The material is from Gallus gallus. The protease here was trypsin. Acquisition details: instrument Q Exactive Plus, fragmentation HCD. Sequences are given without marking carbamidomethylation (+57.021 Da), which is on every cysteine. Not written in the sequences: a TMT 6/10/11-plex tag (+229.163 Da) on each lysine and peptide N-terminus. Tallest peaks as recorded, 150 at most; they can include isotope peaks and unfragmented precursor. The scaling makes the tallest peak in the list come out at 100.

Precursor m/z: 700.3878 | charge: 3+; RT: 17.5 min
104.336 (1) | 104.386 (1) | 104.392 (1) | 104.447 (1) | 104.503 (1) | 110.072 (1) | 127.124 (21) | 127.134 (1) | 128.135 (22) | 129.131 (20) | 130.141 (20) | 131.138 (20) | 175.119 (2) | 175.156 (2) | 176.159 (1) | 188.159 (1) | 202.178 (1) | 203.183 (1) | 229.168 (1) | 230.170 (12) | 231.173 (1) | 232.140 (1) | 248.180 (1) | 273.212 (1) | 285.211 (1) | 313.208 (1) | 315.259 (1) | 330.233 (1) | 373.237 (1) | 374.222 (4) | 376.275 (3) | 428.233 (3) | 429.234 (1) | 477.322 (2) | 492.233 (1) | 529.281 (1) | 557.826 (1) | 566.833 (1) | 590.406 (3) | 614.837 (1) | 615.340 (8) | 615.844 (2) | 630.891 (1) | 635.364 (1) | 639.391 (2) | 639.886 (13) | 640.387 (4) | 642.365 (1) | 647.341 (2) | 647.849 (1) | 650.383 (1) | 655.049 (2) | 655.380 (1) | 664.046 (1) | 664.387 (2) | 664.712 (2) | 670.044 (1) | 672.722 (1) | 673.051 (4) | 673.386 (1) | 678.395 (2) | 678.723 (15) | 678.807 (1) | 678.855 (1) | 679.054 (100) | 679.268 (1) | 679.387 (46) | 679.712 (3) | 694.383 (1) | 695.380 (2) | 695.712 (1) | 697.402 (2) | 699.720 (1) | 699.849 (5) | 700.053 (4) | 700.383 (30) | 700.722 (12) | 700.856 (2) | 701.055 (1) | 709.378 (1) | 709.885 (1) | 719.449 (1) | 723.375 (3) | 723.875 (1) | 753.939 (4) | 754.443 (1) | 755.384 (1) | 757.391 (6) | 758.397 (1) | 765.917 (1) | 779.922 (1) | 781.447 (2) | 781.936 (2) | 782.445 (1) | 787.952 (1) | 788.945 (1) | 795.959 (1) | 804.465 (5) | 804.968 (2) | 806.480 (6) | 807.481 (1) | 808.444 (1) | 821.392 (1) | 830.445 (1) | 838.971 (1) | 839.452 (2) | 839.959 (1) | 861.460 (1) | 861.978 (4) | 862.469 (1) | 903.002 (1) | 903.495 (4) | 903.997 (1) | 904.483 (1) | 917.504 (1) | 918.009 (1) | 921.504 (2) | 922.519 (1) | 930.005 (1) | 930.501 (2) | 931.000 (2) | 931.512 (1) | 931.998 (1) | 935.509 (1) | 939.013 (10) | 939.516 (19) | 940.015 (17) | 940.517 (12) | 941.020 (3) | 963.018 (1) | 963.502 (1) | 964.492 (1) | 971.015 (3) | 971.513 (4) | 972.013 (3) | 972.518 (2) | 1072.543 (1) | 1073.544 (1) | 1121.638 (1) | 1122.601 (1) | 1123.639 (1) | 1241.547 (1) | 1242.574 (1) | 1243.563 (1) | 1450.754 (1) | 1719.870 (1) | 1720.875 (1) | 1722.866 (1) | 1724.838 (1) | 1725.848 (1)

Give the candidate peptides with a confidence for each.
M(+15.99)DTIDKDSELTK
How sure: confident

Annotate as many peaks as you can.
y1 376.275 | y2 477.322 | y3 590.406 | y4 719.449 | y5 806.480 | y6 921.504 | y7^2 639.886 | y8^2 697.402 | y9^2 753.939 | y10^2 804.465 | y11^2 861.978 | b2 492.233 | b5 821.392 | b7^2 647.341 | b9^2 755.384 | y6-H2O 903.495 | y6-NH3 904.483 | y10-NH3^2 795.959 | b2-CH4SO 428.233 | b3-CH4SO 529.281 | b4-CH4SO 642.365 | b5-CH4SO 757.391 | p-CH4SO^3 679.054 | p-H2O^3 694.383 | p^3 700.383 | intact tag 230.170 | reporter ion 127.124 | reporter ion 127.134 | reporter ion 128.135 | reporter ion 129.131 | reporter ion 130.141 | reporter ion 131.138 | intact tag isotope 231.173 | b2-CH4SO isotope 429.234 | y7^2 isotope 640.387 | p-CH4SO^3 isotope 679.387 | p^3 isotope 700.722 | p^3 2nd isotope 701.055 | y9^2 isotope 754.443 | b5-CH4SO isotope 758.397 | y10^2 isotope 804.968 | y5 isotope 807.481

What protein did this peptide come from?
ubiquitinyl hydrolase 1 (USP9, E1BWJ5), residues 1955 to 1966 (other genes whose proteins hold it: 1).

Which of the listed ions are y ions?
y1, y2, y3, y4, y5, y6, y7, y8, y9, y10 and y11.

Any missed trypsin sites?
Cleavage was missed after K6, for a total of 1.

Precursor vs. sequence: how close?
The deviation from the calculated m/z of 700.3885 is -1.0 ppm.